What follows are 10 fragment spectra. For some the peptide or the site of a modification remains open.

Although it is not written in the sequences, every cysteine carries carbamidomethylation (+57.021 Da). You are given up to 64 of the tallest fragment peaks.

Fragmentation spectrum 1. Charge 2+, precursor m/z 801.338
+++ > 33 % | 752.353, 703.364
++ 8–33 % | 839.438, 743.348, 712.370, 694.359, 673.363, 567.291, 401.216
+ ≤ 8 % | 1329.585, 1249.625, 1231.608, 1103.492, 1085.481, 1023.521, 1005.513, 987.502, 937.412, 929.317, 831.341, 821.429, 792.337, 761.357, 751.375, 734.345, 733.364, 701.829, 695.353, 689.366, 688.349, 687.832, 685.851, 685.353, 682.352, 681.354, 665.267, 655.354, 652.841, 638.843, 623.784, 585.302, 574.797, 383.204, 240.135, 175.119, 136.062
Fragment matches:
- y1, 175.119
- b2-H2O, 240.135
- y3-H2O, 383.204
- y3, 401.216
- y5-H3PO4, 567.291
- y11-H3PO4(2+), 623.784
- b6-H2O, 655.354
- y5, 665.267
- b6, 673.363
- y12-H3PO4(2+), 687.832
- prec-H3PO4(2+), 752.353
- prec-H2O(2+), 792.337
- y7-H3PO4, 831.341
- b8-H3PO4, 839.438
- y7, 929.317
- b8, 937.412
- b10-H3PO4, 1103.492
- b12-H3PO4, 1329.585
Best hit: EKSATRPS[+79.9663]PS[+79.9663]PER (near certain)
Measured neutral mass: 1600.661 Da

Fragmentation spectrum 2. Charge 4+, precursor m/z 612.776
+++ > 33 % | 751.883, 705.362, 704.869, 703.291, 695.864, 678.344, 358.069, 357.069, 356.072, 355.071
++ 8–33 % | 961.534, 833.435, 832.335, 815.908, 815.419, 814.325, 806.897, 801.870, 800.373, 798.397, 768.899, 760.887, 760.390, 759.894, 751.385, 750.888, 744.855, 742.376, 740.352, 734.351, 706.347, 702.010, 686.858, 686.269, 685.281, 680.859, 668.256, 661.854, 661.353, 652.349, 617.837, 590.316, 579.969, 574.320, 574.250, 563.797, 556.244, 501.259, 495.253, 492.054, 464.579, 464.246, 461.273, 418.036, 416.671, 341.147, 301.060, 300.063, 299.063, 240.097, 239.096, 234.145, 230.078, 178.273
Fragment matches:
- b2, 230.078
- b3-NH3, 341.147
- b7(2+), 416.671
- y4, 461.273
- b5, 574.250
- y10(2+), 574.320
- y5, 590.316
- y11(2+), 617.837
- y12-H3PO4(2+), 652.349
- b6-H2O, 685.281
- b6-NH3, 686.269
- y13-H3PO4(2+), 695.864
- b6, 703.291
- y13(2+), 744.855
- y14-H3PO4(2+), 759.894
- y14-H3PO4(2+)+i, 760.390
- y14-H3PO4(2+)+2i, 760.887
- y14-NH3(2+), 800.373
- b7-H2O, 814.325
- b7, 832.335
- y7, 833.435
- y8, 961.534
Best hit: NDKSEEEQSS[+79.9663]SSVKKDETNVK (toss-up); else NDKSEEEQS[+79.9663]SSSVKKDETNVK (toss-up); else NDKSEEEQSSS[+79.9663]SVKKDETNVK (long shot)
Measured neutral mass: 2447.075 Da

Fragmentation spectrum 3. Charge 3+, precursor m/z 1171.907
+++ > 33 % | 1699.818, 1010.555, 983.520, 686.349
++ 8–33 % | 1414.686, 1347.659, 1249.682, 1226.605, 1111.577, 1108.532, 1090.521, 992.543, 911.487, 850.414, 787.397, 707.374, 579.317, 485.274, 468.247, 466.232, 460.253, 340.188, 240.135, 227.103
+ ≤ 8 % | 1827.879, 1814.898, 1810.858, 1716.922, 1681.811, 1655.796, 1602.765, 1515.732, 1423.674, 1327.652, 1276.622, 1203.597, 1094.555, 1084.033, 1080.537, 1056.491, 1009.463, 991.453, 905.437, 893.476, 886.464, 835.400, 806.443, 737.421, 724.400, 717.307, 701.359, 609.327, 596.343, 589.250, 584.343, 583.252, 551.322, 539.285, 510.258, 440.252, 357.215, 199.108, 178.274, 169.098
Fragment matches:
- int. PA, 169.098
- int. TP, 199.108
- int. PE, 227.103
- int. PAA, 240.135
- int. PEL, 340.188
- y4, 460.253
- int. PAAPE, 466.232
- int. PELQ, 468.247
- b5-H3PO4, 485.274
- int. PAAPEL, 579.317
- b5, 583.252
- int. PSTSTD, 589.250
- y6, 686.349
- y7, 787.397
- y16(2+), 850.414
- y8, 886.464
- y17-H2O(2+), 905.437
- b9-H3PO4, 911.487
- y9, 983.520
- b9-H2O, 991.453
- b9, 1009.463
- b10-H3PO4, 1010.555
- a10, 1080.537
- y20(2+), 1084.033
- b10-H2O, 1090.521
- y10-NH3, 1094.555
- b10, 1108.532
- y10, 1111.577
- y23(2+), 1203.597
- y11, 1226.605
- b13-H3PO4, 1249.682
- b12, 1276.622
- y12, 1327.652
- b13, 1347.659
- y13, 1414.686
- y14, 1515.732
- y15, 1602.765
- y16-H2O, 1681.811
- y16, 1699.818
- b17-H3PO4, 1716.922
- y17-NH3, 1810.858
- b17, 1814.898
- y17, 1827.879
Best hit: SSVKT[+79.9663]PETVVPAAPELQPSTSTDQPVTPEPTSR (toss-up); else S[+79.9663]SVKTPETVVPAAPELQPSTSTDQPVTPEPTSR (long shot); else SS[+79.9663]VKTPETVVPAAPELQPSTSTDQPVTPEPTSR (long shot)
Measured neutral mass: 3512.699 Da

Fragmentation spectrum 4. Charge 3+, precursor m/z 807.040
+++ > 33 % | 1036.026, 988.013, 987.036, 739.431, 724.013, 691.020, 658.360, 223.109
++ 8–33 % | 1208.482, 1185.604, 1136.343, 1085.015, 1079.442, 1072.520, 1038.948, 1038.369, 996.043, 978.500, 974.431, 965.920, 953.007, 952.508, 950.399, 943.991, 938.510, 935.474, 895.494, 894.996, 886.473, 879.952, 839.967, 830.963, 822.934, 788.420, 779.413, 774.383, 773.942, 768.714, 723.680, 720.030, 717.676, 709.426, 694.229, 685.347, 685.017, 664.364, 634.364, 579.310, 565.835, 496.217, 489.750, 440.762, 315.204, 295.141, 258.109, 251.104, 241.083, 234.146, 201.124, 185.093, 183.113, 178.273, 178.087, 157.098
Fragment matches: no ion series assigned
Best hit: no confident match
Measured neutral mass: 2418.098 Da

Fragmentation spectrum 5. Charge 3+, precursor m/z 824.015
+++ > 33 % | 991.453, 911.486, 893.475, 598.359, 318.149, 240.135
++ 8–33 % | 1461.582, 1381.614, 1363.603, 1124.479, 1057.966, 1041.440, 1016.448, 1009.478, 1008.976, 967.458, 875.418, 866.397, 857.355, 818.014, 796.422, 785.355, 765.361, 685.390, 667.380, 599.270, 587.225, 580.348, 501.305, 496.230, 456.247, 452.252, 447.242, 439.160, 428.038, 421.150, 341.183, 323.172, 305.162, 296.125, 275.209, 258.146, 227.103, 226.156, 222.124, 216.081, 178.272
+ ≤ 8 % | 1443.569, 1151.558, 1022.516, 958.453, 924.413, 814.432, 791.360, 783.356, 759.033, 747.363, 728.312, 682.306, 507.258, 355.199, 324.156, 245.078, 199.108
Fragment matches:
- int. EP-CO, 199.108
- int. PK, 226.156
- int. EP, 227.103
- b2-H2O, 240.135
- int. ED, 245.078
- b2, 258.146
- y2, 275.209
- int. PPE, 324.156
- b3-H3PO4, 341.183
- int. PKE, 355.199
- b3-H2O, 421.150
- b3, 439.160
- y8-H3PO4(2+), 447.242
- int. PPEK, 452.252
- y8(2+), 496.230
- y4, 501.305
- y5-H2O, 580.348
- y5, 598.359
- int. PKEED, 599.270
- y6-H3PO4, 667.380
- int. PKEEDE, 728.312
- y6, 765.361
- prec-H3PO4(3+), 791.360
- y7-H3PO4, 796.422
- prec-H2O(3+), 818.014
- y15-H3PO4(2+), 875.418
- y8-H3PO4, 893.475
- y15(2+), 924.413
- y17-H3PO4(2+), 967.458
- y8, 991.453
- y17(2+), 1016.448
- y9-H3PO4, 1022.516
- y18-H3PO4(2+), 1057.966
- y10-H3PO4, 1151.558
- b12-H3PO4, 1381.614
- b12-H2O, 1461.582
Best hit: EKT[+79.9663]PSPKEEDEEPES[+79.9663]PPEKK (near certain)
Measured neutral mass: 2469.023 Da

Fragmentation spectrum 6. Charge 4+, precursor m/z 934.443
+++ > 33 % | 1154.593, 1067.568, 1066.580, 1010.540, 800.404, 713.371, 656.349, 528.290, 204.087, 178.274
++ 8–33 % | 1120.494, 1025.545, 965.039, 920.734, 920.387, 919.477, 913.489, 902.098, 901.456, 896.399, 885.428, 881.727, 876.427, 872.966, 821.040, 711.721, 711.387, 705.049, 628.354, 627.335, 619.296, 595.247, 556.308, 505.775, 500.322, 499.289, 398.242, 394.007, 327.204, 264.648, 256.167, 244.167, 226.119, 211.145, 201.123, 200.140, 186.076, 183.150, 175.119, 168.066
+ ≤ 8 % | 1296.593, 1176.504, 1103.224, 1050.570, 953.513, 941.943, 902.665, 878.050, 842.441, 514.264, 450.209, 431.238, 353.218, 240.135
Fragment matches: no ion series assigned
Best hit: not identified
Measured neutral mass: 3733.743 Da

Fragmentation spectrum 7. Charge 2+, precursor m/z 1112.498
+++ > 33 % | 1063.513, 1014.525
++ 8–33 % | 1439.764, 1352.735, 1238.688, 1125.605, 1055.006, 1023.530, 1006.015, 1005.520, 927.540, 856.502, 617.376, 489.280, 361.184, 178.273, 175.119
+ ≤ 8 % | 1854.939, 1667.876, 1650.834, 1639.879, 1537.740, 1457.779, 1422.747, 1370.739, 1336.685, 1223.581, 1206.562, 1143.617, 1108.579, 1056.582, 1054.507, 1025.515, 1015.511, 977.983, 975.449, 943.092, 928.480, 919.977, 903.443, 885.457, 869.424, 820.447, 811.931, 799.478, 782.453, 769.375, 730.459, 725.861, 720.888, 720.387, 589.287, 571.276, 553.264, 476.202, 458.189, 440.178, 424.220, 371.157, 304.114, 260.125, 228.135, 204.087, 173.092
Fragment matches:
- b2, 173.092
- y1, 175.119
- b3, 260.125
- int. SES, 304.114
- y3, 361.184
- b4-H2O, 371.157
- b5-H2O, 458.189
- b5, 476.202
- y4, 489.280
- b6-H2O, 571.276
- b6, 589.287
- y5, 617.376
- y13-H3PO4(2+), 725.861
- y6, 730.459
- y14-H3PO4(2+), 769.375
- y7-H3PO4, 799.478
- y8-H3PO4, 856.502
- b9, 903.443
- y9-H3PO4, 927.540
- y9, 1025.515
- y10-H3PO4, 1056.582
- prec-H3PO4(2+), 1063.513
- y11-H3PO4, 1223.581
- y14-H3PO4, 1537.740
- y15-H3PO4, 1650.834
Best hit: TASESISNLS[+79.9663]EAGS[+79.9663]IKKGER (likely); else TASESIS[+79.9663]NLSEAGS[+79.9663]IKKGER (long shot)
Measured neutral mass: 2222.981 Da

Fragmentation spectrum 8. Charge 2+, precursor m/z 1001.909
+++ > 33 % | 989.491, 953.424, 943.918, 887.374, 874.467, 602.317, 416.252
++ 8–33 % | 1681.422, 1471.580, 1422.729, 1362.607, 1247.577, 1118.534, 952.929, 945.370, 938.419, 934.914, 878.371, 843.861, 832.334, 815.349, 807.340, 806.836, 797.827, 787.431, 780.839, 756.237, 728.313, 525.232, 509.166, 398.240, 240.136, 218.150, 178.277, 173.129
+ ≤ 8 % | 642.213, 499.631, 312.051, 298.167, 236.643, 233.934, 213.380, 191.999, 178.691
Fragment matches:
- a2, 173.129
- y2, 218.150
- b3-H2O, 240.136
- y4-H2O, 398.240
- y4, 416.252
- y6, 602.317
- y15-H3PO4(2+), 780.839
- y8, 787.431
- y9, 874.467
- y18(2+), 945.370
- prec-H3PO4(2+), 952.929
- prec-H3PO4(2+)+i, 953.424
- y10, 989.491
- y11, 1118.534
- y12, 1247.577
- y13, 1362.607
Best hit: LSGSS[+79.9663]EDEEDSGKGEPTAK (toss-up); else LS[+79.9663]GSSEDEEDSGKGEPTAK (long shot); else LSGS[+79.9663]SEDEEDSGKGEPTAK (long shot)
Measured neutral mass: 2001.803 Da

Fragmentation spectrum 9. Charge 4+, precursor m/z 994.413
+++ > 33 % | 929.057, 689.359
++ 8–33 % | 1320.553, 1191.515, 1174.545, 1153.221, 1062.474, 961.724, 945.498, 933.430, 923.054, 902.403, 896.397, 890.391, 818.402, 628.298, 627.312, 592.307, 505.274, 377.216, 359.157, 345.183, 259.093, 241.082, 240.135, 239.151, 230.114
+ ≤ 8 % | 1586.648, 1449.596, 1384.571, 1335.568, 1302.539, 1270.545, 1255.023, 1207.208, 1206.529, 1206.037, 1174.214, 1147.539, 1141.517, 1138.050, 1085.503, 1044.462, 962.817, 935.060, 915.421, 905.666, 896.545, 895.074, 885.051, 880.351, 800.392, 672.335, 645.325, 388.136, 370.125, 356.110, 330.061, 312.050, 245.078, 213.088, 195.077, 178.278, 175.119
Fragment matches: no ion series assigned
Best hit: none found
Measured neutral mass: 3973.623 Da

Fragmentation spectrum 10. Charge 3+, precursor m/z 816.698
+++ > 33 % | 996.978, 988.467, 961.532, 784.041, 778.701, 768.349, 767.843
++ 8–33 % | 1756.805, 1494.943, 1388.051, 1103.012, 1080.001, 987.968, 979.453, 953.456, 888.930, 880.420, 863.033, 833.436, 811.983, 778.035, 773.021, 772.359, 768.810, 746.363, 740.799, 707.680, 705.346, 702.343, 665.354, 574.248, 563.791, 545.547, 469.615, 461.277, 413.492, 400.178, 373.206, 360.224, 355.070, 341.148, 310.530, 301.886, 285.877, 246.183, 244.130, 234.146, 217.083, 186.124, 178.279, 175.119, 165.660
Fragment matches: no ion series assigned
Best hit: unidentified
Measured neutral mass: 2447.072 Da

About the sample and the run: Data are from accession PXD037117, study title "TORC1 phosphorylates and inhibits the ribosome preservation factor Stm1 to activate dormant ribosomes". Organisms in this study: Saccharomyces cerevisiae and Homo sapiens. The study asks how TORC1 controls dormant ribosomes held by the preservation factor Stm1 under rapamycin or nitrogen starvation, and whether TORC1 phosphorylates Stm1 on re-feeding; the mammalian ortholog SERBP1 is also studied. Instrument = Orbitrap Fusion Lumos.